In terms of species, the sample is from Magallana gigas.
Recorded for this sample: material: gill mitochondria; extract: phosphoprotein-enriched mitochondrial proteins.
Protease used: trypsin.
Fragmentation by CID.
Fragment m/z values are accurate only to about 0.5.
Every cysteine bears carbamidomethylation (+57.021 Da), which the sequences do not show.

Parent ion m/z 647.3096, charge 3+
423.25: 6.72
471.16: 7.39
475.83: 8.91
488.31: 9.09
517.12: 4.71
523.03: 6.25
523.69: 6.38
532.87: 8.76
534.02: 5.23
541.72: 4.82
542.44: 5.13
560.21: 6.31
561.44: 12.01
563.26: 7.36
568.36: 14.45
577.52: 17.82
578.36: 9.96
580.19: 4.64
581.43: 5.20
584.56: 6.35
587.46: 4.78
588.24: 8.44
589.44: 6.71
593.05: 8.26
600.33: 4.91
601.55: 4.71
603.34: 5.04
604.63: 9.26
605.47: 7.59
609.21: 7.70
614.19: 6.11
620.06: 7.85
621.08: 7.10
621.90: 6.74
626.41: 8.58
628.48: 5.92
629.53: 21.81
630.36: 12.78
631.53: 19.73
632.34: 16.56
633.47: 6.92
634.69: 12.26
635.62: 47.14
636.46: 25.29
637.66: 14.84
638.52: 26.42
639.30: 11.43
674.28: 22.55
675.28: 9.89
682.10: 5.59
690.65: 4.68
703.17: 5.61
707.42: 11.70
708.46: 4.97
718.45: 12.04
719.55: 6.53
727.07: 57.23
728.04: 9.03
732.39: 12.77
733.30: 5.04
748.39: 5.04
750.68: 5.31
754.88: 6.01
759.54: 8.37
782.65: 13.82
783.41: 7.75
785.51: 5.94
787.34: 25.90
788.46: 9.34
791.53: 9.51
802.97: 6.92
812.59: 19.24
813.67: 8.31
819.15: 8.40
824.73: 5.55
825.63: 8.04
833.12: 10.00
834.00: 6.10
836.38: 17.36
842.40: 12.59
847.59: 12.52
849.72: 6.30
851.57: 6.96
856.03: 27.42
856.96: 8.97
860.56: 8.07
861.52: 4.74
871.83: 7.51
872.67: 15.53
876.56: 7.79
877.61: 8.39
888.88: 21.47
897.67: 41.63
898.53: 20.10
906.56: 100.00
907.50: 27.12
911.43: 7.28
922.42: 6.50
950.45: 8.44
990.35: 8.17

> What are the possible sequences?
KTEEPFSGNYLNHFEK (99%)

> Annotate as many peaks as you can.
mz,ion
423.25,y(3)
560.21,y(4)
674.28,y(5)
787.34,y(6)
950.45,y(7)
532.87,y(8)^2
561.44,y(9)^2
727.07,y(12)^2
791.53,y(13)^2
856.03,y(14)^2
906.56,y(15)^2
488.31,b(4)
732.39,b(6)
990.35,b(9)
577.52,b(10)^2
759.54,b(13)^2
833.12,b(14)^2
897.67,b(15)^2
675.28,y(5)+i
733.30,b(6)+i
788.46,y(6)+i

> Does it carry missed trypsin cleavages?
After K1; 1 in total.

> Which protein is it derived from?
Peptide-methionine (R)-S-oxide reductase (CGI_10023132, K1RFH8), residues 82 to 97; number of other genes with the same peptide: 1.

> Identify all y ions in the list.
y3, y4, y5, y6, y7, y8, y9, y12, y13, y14 and y15.

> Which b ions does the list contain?
b4, b6, b9, b10, b13, b14 and b15.